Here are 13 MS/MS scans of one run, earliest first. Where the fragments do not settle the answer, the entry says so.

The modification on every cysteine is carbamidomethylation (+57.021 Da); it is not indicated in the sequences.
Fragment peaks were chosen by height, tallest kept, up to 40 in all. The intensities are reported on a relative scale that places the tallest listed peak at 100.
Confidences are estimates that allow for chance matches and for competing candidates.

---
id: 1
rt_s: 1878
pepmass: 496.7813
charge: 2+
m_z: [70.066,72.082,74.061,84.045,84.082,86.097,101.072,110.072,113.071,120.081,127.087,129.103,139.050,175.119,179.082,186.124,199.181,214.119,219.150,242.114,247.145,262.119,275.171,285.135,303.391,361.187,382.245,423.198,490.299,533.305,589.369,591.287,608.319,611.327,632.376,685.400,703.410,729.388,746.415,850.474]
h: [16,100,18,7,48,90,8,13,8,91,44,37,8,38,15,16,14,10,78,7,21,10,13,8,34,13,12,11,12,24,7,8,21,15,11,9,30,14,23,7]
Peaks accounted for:
m/z 275.171: y2 +QK
m/z 533.305: y4 +SK[Carbamyl]
m/z 632.376: y5 +V
m/z 746.415: y6 +N
m/z 247.145: b2 +VF
m/z 361.187: b3 +N
m/z 129.103: y1-H2O
m/z 729.388: y6-NH3
m/z 219.150: a2
m/z 186.124: int NV-CO
m/z 214.119: int NV
m/z 262.119: int FN
m/z 72.082: Imm-V
m/z 84.045: Imm-Q-NH3
m/z 84.082: Imm-K-NH3
m/z 101.072: Imm-Q
m/z 120.081: Imm-F
Candidate sequences:
- VFNVSK[Carbamyl]QK, probability 90%

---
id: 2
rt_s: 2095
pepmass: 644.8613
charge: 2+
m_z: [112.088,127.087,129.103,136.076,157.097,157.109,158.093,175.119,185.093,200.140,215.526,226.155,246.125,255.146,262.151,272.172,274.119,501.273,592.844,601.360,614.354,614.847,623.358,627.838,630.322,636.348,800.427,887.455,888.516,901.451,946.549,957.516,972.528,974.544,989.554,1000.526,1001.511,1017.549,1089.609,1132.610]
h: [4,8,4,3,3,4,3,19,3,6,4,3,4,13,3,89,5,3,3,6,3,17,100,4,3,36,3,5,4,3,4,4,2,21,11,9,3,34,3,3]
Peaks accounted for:
m/z 175.119: y1 +R
m/z 272.172: y2 +P
m/z 1132.610: y9
m/z 1017.549: b8
m/z 157.109: y1-H2O
m/z 158.093: y1-NH3
m/z 255.146: y2-NH3
m/z 1000.526: b8-NH3
m/z 989.554: a8
m/z 636.348: prec-NH3 2+
m/z 112.088: Imm-R-NH3
m/z 136.076: Imm-Y
Candidate sequences:
- RGQK[Carbamyl]VYLEPR, probability 40%

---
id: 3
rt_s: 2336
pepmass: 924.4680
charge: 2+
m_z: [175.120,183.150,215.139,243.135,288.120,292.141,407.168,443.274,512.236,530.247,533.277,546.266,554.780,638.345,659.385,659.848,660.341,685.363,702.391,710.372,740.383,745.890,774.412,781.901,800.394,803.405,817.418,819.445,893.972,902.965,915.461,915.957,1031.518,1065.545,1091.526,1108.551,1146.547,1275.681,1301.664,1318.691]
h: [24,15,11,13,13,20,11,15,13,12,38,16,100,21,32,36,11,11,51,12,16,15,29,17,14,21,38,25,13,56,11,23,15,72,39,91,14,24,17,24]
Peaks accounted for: none
Candidate sequences: unknown

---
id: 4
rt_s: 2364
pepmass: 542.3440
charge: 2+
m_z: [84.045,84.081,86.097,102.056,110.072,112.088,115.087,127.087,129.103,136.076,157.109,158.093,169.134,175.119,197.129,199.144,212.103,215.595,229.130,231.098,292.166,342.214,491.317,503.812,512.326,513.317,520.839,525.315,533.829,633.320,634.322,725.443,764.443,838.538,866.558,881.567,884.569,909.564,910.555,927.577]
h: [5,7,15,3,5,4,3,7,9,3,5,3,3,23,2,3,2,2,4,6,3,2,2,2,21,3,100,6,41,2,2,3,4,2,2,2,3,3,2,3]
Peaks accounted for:
m/z 175.119: y1 +R
m/z 927.577: y8
m/z 725.443: b6
m/z 909.564: b8 +LA
m/z 157.109: y1-H2O
m/z 158.093: y1-NH3
m/z 229.130: y2-NH3
m/z 342.214: y3-NH3
m/z 910.555: y8-NH3
m/z 881.567: a8
m/z 533.829: prec-NH3 2+
m/z 86.097: Imm-L/I
m/z 112.088: Imm-R-NH3
Candidate sequences:
- RNIGK[Carbamyl]ILAR, probability 85%

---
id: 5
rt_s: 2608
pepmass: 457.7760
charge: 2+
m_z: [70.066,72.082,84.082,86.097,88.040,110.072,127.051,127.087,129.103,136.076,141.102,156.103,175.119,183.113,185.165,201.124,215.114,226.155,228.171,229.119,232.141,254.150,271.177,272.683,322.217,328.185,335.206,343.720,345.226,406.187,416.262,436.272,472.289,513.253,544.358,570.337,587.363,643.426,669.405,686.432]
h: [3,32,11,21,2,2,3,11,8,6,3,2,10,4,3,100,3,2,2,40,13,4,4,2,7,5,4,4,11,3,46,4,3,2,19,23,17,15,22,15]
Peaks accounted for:
m/z 175.119: y1 +R
m/z 232.141: y2 +G
m/z 345.226: y3 +I
m/z 416.262: y4 +A
m/z 587.363: y5 +K[Carbamyl]
m/z 686.432: y6 +V
m/z 343.720: y6 2+
m/z 229.119: b2 +DI
m/z 328.185: b3 +V
m/z 215.114: y2-NH3
m/z 570.337: y5-NH3
m/z 669.405: y6-NH3
m/z 335.206: y6-NH3 2+
m/z 88.040: a1
m/z 201.124: a2
m/z 271.177: int VK[Carbamyl]
m/z 72.082: Imm-V
m/z 86.097: Imm-L/I
Candidate sequences:
- DIVK[Carbamyl]AIGR, probability 90%

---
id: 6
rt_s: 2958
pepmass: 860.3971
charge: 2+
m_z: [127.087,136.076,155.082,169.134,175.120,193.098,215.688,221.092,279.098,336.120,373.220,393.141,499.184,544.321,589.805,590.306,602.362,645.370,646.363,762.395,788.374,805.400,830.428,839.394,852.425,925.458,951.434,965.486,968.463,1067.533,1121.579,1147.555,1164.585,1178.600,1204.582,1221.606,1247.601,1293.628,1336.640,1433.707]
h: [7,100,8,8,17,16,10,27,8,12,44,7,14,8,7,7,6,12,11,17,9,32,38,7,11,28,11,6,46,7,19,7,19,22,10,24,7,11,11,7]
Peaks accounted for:
m/z 175.120: y1 +R
m/z 373.220: y3 +PT
m/z 544.321: y4 +K[Carbamyl]
m/z 645.370: y5 +T
m/z 805.400: y6 +C
m/z 968.463: y7 +Y
m/z 1067.533: y8 +V
m/z 1164.585: y9 +P
m/z 1221.606: y10 +G
m/z 1336.640: y11 +D
m/z 221.092: b2 +YG
m/z 499.184: b4 +YD
m/z 788.374: y6-NH3
m/z 951.434: y7-NH3
m/z 1147.555: y9-NH3
m/z 1204.582: y10-NH3
m/z 193.098: a2
m/z 127.087: int GP-CO
m/z 155.082: int GP
m/z 279.098: int YD
m/z 336.120: int GYD
m/z 393.141: int GYDG
m/z 136.076: Imm-Y
Candidate sequences:
- YGYDGPVYCTK[Carbamyl]PTR, probability 90%

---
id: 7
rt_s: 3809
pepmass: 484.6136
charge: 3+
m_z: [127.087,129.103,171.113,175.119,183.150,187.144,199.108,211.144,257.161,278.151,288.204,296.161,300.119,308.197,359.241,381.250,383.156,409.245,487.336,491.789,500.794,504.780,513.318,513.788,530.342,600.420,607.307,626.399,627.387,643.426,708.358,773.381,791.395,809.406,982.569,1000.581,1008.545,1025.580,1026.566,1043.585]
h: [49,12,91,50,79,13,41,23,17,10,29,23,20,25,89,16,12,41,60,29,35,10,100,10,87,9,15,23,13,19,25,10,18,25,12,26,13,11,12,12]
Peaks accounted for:
m/z 175.119: y1 +R
m/z 288.204: y2 +I
m/z 359.241: y3 +A
m/z 530.342: y4 +K[Carbamyl]
m/z 643.426: y5 +I
m/z 1043.585: y9
m/z 199.108: b2 +TP
m/z 296.161: b3 +P
m/z 409.245: b4 +I
m/z 708.358: b7 +PSD
m/z 809.406: b8 +T
m/z 513.318: y4-NH3
m/z 257.161: y4-NH3 2+
m/z 626.399: y5-NH3
m/z 1025.580: y9-H2O
m/z 1026.566: y9-NH3
m/z 513.788: y9-NH3 2+
m/z 278.151: b3-H2O
m/z 791.395: b8-H2O
m/z 171.113: a2
m/z 381.250: a4
m/z 183.150: int PI-CO
m/z 211.144: int PI
m/z 300.119: int PSD
m/z 308.197: int PPI
m/z 607.307: int PPIPSD
Candidate sequences:
- TPPIPSDTIK[Carbamyl]AIR, probability 90%

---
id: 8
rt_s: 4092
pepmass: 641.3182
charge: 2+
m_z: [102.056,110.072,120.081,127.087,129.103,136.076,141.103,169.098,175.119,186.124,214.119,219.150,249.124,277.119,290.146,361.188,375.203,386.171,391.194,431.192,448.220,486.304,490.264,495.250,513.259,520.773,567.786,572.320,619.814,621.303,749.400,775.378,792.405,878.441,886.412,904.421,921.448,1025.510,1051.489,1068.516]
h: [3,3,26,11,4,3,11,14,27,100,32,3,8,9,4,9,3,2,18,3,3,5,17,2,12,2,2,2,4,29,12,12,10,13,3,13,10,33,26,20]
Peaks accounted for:
m/z 175.119: y1 +R
m/z 290.146: y2 +D
m/z 391.194: y3 +T
m/z 490.264: y4 +V
m/z 621.303: y5 +M
m/z 792.405: y6 +K[Carbamyl]
m/z 921.448: y7 +E
m/z 1068.516: y8 +F
m/z 214.119: b2 +NV
m/z 361.188: b3 +F
m/z 775.378: y6-NH3
m/z 904.421: y7-NH3
m/z 1051.489: y8-NH3
m/z 186.124: a2
m/z 249.124: int FE-CO
m/z 277.119: int FE
m/z 448.220: int FEK[Carbamyl]
m/z 102.056: Imm-E
m/z 120.081: Imm-F
Candidate sequences:
- NVFEK[Carbamyl]MVTDR, probability 90%

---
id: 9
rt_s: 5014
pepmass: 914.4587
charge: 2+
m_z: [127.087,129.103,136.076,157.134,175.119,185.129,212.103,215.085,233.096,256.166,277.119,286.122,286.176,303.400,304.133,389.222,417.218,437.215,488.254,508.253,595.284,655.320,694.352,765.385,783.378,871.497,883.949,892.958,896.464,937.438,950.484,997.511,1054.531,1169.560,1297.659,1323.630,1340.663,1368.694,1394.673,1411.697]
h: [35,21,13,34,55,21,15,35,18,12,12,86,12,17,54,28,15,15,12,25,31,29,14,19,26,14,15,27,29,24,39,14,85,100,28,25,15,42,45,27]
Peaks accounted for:
m/z 175.119: y1 +R
m/z 437.215: y3 +FD
m/z 508.253: y4 +A
m/z 655.320: y5 +F
m/z 783.378: y6 +Q
m/z 896.464: y7 +L
m/z 997.511: y8 +T
m/z 1054.531: y9 +G
m/z 1169.560: y10 +D
m/z 1340.663: y11 +K[Carbamyl]
m/z 1411.697: y12 +A
m/z 233.096: b2 +MT
m/z 304.133: b3 +A
m/z 417.218: b4 +I
m/z 488.254: b5 +A
m/z 1323.630: y11-NH3
m/z 1394.673: y12-NH3
m/z 215.085: b2-H2O
m/z 286.122: b3-H2O
m/z 389.222: a4
m/z 157.134: int AI-CO
m/z 185.129: int AI
m/z 256.166: int AIA
m/z 286.176: int TAI
Candidate sequences:
- MTAIAK[Carbamyl]DGTLQFAFDR, probability 90%

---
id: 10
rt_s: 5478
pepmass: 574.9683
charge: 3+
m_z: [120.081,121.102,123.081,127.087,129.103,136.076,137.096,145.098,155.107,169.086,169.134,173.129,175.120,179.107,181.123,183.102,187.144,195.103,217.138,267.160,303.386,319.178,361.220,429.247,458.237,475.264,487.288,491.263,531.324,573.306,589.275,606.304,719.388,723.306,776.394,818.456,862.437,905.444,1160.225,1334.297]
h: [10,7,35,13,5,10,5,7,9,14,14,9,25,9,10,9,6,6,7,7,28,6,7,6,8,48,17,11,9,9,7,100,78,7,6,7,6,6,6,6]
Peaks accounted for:
m/z 175.120: y1 +R
m/z 361.220: y3 +SV
m/z 475.264: y4 +N
m/z 606.304: y5 +M
m/z 719.388: y6 +L
m/z 818.456: y7 +V
m/z 491.263: b4
m/z 776.394: b7 +VAD
m/z 905.444: b8 +E
m/z 458.237: y4-NH3
m/z 589.275: y5-NH3
m/z 573.306: b5-NH3
m/z 145.098: a2
m/z 319.178: int FK[Carbamyl]
m/z 120.081: Imm-F
Candidate sequences:
- TAFK[Carbamyl]VADEVLMNSVR, probability 80%
- [Carbamyl]-TAFKVADEVLMNSVR, probability 10%
Too few site-determining ions to place the modification firmly.

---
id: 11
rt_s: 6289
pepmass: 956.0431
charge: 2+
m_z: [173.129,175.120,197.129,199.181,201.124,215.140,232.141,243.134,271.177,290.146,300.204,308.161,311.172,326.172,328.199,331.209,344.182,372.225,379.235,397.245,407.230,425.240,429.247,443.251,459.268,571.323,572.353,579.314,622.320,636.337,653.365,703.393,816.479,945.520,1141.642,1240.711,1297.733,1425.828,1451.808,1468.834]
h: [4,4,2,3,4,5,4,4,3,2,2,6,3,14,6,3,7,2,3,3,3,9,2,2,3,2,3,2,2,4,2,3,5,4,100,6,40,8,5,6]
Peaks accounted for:
m/z 175.120: y1 +R
m/z 232.141: y2 +G
m/z 331.209: y3 +V
m/z 459.268: y4 +Q
m/z 572.353: y5 +L
m/z 703.393: y6 +M
m/z 816.479: y7 +L
m/z 945.520: y8 +E
m/z 1141.642: y10 +PV
m/z 571.323: y10 2+
m/z 1240.711: y11 +V
m/z 1297.733: y12 +G
m/z 1468.834: y13 +K[Carbamyl]
m/z 243.134: b2 +EI
m/z 344.182: b3 +T
m/z 443.251: b4 +V
m/z 1451.808: y13-NH3
m/z 326.172: b3-H2O
m/z 425.240: b4-H2O
m/z 653.365: b6-H2O
m/z 215.140: a2
m/z 173.129: int TV-CO
m/z 197.129: int VP
m/z 201.124: int TV
m/z 271.177: int VK[Carbamyl]
m/z 328.199: int VK[Carbamyl]G
m/z 372.225: int TVK[Carbamyl]
m/z 429.247: int TVK[Carbamyl]G
Candidate sequences:
- EITVK[Carbamyl]GVPVELMLQVGR, probability 90%

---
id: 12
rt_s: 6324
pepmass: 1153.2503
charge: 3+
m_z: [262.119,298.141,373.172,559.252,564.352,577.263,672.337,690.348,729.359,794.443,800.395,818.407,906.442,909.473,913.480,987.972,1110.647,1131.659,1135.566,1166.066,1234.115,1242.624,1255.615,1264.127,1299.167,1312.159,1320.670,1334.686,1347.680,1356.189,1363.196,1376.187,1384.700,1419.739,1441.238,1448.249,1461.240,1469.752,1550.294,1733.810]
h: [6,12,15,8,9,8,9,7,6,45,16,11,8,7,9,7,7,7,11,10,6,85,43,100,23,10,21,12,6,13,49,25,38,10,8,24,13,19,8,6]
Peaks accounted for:
m/z 564.352: y4
m/z 794.443: y6 +TE
m/z 909.473: y7 +D
m/z 1135.566: y9 +PE
m/z 906.442: y15 2+
m/z 987.972: y16 2+ +Y
m/z 1166.066: y19 2+ +ANK[Carbamyl]
m/z 1264.127: y21 2+ +PV
m/z 1320.670: y22 2+ +L
m/z 1356.189: y23 2+ +A
m/z 1384.700: y24 2+ +G
m/z 1441.238: y25 2+ +L
m/z 1469.752: y26 2+ +G
m/z 373.172: b4
m/z 577.263: b6 +FG
m/z 690.348: b7 +L
m/z 818.407: b9 +GA
m/z 1255.615: y21-NH3 2+
m/z 1312.159: y22-NH3 2+
m/z 1347.680: y23-NH3 2+
m/z 1376.187: y24-NH3 2+
m/z 1461.240: y26-NH3 2+
m/z 298.141: b3-H2O
m/z 559.252: b6-H2O
m/z 672.337: b7-H2O
m/z 729.359: b8-H2O
m/z 800.395: b9-H2O
m/z 913.480: b10-H2O
m/z 262.119: int GFG
Candidate sequences:
- DTVGFGLGALPVANK[Carbamyl]YGFCVGRPEDTEIIYR, probability 30%

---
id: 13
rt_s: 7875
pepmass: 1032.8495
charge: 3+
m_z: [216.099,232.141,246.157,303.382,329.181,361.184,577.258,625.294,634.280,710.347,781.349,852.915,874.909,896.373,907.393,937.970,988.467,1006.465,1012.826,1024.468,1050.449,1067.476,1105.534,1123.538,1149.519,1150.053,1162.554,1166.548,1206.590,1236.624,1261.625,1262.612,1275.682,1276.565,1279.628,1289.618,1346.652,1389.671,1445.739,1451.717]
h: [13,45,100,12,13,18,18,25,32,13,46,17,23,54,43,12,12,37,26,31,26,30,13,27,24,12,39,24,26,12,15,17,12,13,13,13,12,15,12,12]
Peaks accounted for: none
Candidate sequences: unidentified

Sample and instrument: The sample was sourced from Methanococcus maripaludis. The study asks which genes and proteins of the methanogenic archaeon Methanococcus maripaludis respond to selenium supply. Five replicate cultures grown with selenite (culture 0) were serially passaged eight times in selenium-free medium (cultures 1 to 8), and the proteome and transcriptome of selenium-adequate and selenium-depleted cells were compared. Selenium sources and putative transporter mutants were further tested with a reporter strain. Sample conditions: strain: JJ (DSM 2067); genome: CP026606; material: cells; medium: McSe medium. Digestion was done with trypsin. Recorded with HCD fragmentation (instrument: Q Exactive).